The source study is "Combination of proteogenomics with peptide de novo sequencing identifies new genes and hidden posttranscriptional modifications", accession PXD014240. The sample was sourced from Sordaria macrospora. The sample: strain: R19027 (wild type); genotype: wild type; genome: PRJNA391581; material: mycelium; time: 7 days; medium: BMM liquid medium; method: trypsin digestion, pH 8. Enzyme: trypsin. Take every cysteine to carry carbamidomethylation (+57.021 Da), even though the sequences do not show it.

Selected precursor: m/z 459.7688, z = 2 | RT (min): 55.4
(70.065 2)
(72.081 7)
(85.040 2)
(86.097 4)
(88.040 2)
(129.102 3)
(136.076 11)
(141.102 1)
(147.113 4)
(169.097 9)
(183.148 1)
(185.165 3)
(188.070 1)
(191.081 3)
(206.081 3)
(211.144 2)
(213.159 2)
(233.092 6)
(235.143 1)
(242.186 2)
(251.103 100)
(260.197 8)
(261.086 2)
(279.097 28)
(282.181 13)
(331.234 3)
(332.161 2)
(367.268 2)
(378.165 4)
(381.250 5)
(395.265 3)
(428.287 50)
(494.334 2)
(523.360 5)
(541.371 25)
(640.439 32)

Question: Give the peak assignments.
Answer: 147.113 (y1), 260.197 (y2), 331.234 (y3), 428.287 (y4), 541.371 (y5), 640.439 (y6), 279.097 (b2), 378.165 (b3), 129.102 (y1-H2O), 242.186 (y2-H2O), 261.086 (b2-H2O), 88.040 (a1), 251.103 (a2), 141.102 (internal-PA-CO), 169.097 (internal-PA), 183.148 (internal-LP-CO), 185.165 (internal-VL-CO), 211.144 (internal-LP), 213.159 (internal-VL), 282.181 (internal-LPA), 381.250 (internal-VLPA), 395.265 (internal-LPAL), 70.065 (immonium P), 72.081 (immonium V), 86.097 (immonium L/I), 136.076 (immonium Y)

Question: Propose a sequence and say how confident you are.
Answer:
  DYVLPALK (99%)

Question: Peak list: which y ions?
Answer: y1, y2, y3, y4, y5 and y6.

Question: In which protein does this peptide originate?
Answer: Fungal lipase-type domain-containing protein (SMACR_04578, A0A8S9A261), residues 224 to 231.

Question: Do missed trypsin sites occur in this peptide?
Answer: No.

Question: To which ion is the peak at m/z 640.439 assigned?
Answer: Identity of m/z 640.439: y6 - the last 6 residues (VLPALK), charge 1+.